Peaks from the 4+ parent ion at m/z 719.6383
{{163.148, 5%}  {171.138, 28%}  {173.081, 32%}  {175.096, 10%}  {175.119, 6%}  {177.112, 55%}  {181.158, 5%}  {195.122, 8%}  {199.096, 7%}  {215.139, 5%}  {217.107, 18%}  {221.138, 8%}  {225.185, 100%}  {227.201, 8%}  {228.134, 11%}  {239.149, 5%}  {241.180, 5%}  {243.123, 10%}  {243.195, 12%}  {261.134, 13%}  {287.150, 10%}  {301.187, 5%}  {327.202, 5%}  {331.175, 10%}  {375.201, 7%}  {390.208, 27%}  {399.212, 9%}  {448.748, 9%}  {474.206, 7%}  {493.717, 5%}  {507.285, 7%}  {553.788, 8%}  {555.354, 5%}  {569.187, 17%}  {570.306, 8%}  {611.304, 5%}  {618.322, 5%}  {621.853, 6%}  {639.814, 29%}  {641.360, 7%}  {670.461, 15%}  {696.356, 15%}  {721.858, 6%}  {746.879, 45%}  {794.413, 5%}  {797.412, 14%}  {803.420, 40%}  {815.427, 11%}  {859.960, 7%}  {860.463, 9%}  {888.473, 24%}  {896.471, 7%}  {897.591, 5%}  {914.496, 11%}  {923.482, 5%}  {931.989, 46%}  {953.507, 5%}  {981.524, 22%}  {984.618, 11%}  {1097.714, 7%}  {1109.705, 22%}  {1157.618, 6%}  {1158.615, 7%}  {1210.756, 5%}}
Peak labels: 175.119 is y1, 215.139 is LT internal, 390.208 is y4, 399.212 is b8-H2O²⁺, 448.748 is b9-H2O²⁺, 507.285 is b10²⁺, 553.788 is y11²⁺, 570.306 is b12-H2O²⁺, 611.304 is y12²⁺, 618.322 is y6, 639.814 is y13²⁺, 641.360 is b6, 696.356 is y14²⁺, 746.879 is y15²⁺, 794.413 is y16-H2O²⁺, 797.412 is b8-H2O, 803.420 is y16²⁺, 815.427 is b8, 859.960 is y17²⁺, 860.463 is y17²⁺+i, 888.473 is y18²⁺, 914.496 is b9, 923.482 is y19-NH3²⁺, 931.989 is y19²⁺, 981.524 is y20²⁺, 1157.618 is b12, 1158.615 is y24-H2O²⁺
Putative peptide: AGK(cam)DLVSSVVSGLLTIGDRFGGALDGSAR
ID confidence: doubtful
Close rivals: (cam)-AGKDLVSSVVSGLLTIGDRFGGALDGSAR [doubtful]; AGKD(cam)LVSSVVSGLLTIGDRFGGALDGSAR [doubtful]
Measured neutral mass: 2874.524 Da

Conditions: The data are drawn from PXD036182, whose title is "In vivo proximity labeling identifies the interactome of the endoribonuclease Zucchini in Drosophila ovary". Material from Drosophila melanogaster was analysed. Sample conditions: material: ovary; genotype: transgenic Zucchini-TurboID; treatment: bait: Zucchini-TurboID; extract: streptavidin-enriched biotinylated peptides. The peptides result from digestion with trypsin. Note that the data were acquired on Orbitrap Eclipse with HCD fragmentation.